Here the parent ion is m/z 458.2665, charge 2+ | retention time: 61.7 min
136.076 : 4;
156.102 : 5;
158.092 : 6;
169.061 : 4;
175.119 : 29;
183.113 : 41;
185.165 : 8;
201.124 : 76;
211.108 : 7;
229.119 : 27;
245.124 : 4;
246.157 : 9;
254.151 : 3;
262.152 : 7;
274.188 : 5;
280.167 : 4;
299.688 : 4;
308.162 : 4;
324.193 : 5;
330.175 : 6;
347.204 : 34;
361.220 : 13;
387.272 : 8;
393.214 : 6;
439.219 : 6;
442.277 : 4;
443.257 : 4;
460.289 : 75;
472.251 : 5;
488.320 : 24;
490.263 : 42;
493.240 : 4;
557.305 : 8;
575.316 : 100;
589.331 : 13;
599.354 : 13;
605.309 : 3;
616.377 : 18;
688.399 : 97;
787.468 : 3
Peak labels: 158.092 y1-NH3, 169.061 b2-H2O, 175.119 y1, 274.188 y2, 299.688 y5-H2O++, 387.272 y3, 488.320 y4, 599.354 y5-NH3, 616.377 y5
Proposed peptides: {"EGLQTLVR": "firm, 99%"}
PTMs: none
Elemental formula: C39H70N12O13
Calculated monoisotopic mass: 914.5185 Da
Mass error: -0.1 ppm
Explained intensity: 15%
Backbone bonds with an ion: 5 of 7
Measured neutral mass: 914.518 Da
Order not shown by the fragments: E1-L3
Probable co-eluting peptide: EVLDLTAR (2+), giving 229.119 b2, 246.157 y2, 347.204 y3, 460.289 y4, 575.316 y5, 688.399 y6, 787.468 y7

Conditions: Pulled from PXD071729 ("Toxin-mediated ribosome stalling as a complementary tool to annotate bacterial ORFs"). Sample: Mycobacterium tuberculosis H37Rv. Protease for the digest: trypsin. The mass spectrometer used for acquisition was Orbitrap Eclipse.